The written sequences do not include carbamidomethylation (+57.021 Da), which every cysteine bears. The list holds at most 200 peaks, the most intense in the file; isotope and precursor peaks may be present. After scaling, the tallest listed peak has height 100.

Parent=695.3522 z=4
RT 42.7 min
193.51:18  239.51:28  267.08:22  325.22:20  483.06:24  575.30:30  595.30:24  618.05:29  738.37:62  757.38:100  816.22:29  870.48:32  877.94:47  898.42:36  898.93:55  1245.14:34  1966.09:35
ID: VRLGDTDLIAEVEHDYTIYGEELK
Posterior probability: 0.60
Also possible: none found
Annotation: 757.38 [b(7)], 738.37 [y(6)], 898.93 [y(15)++ isotope], 898.42 [y(15)++], 575.30 [y(5)]

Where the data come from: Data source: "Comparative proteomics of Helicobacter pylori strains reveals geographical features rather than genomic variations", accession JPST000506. Recorded for this sample: organism: Helicobacter pylori. The proteins had been digested by trypsin.